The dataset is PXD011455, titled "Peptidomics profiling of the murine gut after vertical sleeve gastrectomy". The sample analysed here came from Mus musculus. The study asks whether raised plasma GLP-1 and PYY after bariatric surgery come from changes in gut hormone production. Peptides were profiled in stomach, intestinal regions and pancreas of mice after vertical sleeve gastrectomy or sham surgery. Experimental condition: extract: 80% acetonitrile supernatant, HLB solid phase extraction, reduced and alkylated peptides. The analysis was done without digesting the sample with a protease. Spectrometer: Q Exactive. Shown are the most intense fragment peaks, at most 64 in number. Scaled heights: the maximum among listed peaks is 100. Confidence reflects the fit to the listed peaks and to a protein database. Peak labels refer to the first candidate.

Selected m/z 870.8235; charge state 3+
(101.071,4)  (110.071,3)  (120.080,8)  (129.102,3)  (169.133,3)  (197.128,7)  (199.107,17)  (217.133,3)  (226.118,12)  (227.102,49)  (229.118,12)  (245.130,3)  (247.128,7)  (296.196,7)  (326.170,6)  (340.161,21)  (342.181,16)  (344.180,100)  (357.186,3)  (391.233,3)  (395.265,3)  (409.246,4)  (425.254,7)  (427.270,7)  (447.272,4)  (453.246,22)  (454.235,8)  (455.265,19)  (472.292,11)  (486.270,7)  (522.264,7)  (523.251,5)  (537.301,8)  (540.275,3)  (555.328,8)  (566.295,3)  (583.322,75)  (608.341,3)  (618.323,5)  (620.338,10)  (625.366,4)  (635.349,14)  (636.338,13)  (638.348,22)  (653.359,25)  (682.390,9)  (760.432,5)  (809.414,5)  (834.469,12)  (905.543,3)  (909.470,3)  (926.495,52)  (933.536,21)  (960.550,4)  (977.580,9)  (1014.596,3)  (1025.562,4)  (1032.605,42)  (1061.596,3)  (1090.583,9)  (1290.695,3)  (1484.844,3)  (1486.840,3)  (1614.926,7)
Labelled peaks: Q immonium 101.071; F immonium 120.080; y2-H2O 229.118; y2 247.128; PVV internal 296.196; y3-H2O 326.170; PQN internal 340.161; PPF internal 342.181; y3 344.180; PVVV internal 395.265; PPLT internal 409.246; LPQN internal 453.246; PPFL internal 455.265; PFLQ internal 486.270; b5-H2O 522.264; b5-NH3 523.251; PPLTQ internal 537.301; b5 540.275; PPFLQ internal 583.322; a6 625.366; b6-H2O 635.349; b6-NH3 636.338; PPLTQT internal 638.348; b6 653.359; y8-NH3 909.470; y8 926.495; b9 960.550; y9 1025.562; b10 1061.596; b12 1290.695
Sequence: SLPQNIPPLTQTPVVVPPFLQPEV (confidence 90%)
Modified residues: none
Calculated monoisotopic mass: 2609.4469 Da
Mass error: +0.7 ppm
Backbone bonds with an ion: 9 of 23
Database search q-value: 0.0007
From protein: Beta-casein (CSN2, P02666)
Residues: 84-107